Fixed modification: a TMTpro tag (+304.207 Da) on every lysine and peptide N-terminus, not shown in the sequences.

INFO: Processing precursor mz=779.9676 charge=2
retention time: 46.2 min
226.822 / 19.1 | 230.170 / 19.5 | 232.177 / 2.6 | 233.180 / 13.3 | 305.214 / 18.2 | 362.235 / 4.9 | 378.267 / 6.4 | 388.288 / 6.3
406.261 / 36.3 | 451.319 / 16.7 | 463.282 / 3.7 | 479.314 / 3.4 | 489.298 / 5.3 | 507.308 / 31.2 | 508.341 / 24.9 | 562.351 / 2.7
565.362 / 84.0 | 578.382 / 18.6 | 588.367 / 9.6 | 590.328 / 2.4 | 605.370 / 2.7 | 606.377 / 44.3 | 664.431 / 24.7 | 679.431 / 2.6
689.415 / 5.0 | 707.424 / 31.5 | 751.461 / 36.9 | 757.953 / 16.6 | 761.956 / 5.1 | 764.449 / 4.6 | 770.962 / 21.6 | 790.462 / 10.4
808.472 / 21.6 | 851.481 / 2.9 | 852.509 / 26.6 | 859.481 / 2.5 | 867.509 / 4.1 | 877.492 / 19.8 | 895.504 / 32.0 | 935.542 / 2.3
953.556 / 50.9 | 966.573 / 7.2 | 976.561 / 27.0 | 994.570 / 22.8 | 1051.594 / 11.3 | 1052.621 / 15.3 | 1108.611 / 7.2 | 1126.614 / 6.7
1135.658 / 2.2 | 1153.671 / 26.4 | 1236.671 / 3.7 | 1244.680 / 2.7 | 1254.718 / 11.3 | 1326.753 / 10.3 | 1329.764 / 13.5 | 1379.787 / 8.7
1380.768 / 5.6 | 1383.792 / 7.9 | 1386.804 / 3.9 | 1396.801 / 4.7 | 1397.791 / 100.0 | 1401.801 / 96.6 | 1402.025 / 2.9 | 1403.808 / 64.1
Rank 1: TTVTTSVGGK - 0.99
Mods: only the fixed ones; Formula: C55[13C]14H121N13[15N]4O22; Error: -1.1 ppm; Intensity explained: 61%; Backbone bonds with an ion: 9 of 9; Protein's organism: Bdellovibrio bacteriovorus; Neutral mass: 1557.921 Da; Order taken from the database: none
Marked peaks: tag ion 305.214; a1 378.267; b1 406.261; y1 451.319; a2 479.314; b2-H2O 489.298; b2 507.308; y2 508.341; y3 565.362; a3 578.382; b3-H2O 588.367; b3 606.377; y4 664.431; a4 679.431; b4-H2O 689.415; b4 707.424; y5 751.461; p-H2O++ 770.962; b5-H2O 790.462; b5 808.472; y6 852.509; a6 867.509; b6-H2O 877.492; b6 895.504; y7-H2O 935.542; y7 953.556; a7 966.573; b7-H2O 976.561; b7 994.570; b8 1051.594; y8 1052.621; b9 1108.611; y9-H2O 1135.658; y9 1153.671

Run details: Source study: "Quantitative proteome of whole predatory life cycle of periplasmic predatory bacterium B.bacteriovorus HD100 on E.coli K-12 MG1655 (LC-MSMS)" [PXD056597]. Sample species: Bdellovibrio bacteriovorus HD100. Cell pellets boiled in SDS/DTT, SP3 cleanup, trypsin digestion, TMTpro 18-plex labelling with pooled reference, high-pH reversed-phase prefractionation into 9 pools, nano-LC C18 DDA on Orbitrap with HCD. The sample: strain: HD100 and K-12 MG1655; material: cell pellet; genotype: wild type; medium: Ca/HEPES buffer. Protease: trypsin. Which instrument? Orbitrap Fusion Lumos.